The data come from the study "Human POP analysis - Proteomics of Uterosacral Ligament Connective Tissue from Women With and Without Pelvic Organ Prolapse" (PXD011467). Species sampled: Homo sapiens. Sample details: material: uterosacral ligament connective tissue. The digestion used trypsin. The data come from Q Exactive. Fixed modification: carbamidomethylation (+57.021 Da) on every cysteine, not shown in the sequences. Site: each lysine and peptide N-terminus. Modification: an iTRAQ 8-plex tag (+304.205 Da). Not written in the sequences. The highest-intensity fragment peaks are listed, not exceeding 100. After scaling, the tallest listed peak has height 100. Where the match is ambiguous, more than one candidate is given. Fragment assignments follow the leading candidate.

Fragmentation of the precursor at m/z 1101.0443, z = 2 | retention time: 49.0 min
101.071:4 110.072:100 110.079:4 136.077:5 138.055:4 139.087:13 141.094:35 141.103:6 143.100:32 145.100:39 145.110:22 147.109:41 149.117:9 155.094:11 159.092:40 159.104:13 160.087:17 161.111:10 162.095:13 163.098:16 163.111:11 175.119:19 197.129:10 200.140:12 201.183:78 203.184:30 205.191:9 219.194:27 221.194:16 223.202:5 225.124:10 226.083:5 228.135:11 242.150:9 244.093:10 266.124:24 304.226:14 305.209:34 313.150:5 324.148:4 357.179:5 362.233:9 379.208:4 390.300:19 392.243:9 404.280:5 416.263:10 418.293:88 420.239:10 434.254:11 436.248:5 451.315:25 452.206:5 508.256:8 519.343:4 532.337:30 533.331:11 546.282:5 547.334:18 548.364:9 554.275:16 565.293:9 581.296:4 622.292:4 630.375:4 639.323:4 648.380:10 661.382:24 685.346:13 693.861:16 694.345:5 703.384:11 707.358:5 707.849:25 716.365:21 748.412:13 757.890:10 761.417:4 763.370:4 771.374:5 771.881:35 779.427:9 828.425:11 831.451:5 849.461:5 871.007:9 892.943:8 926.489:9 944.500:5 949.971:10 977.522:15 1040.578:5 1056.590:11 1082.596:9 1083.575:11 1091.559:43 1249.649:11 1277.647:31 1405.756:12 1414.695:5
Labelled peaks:
* 418.293 = b1
* 532.337 = b2
* 661.382 = b3
* 748.412 = b4
* 849.461 = b5
* 977.522 = b6
* 1091.559 = b7
* 1277.647 = b8
* 1414.695 = b9
* 707.849 = b9(2+)
* 771.881 = b10(2+)
* 828.425 = b11(2+)
* 892.943 = b12(2+)
* 949.971 = b13(2+)
* 831.451 = b5-H2O
* 763.370 = b10-NH3(2+)
* 390.300 = a1
* 1249.649 = a8
* 357.179 = internal-LEN
* 379.208 = internal-HQL
* 452.206 = internal-WHQ
* 101.071 = Imm-Q
* 110.072 = Imm-H
* 159.092 = Imm-W
* 305.209 = cleaved tag
Putative peptide: INESTQNWHQLENIGN
Certainty: high
Mods: only the fixed ones
Precursor mass error: -3.4 ppm
Explained intensity: 37%
Bonds covered: 13 of 15
Protein match: Calponin-1 (CNN1, P51911)
Residues: 75-90
Taxon: Homo sapiens
Cleavage: one end was not made by the enzyme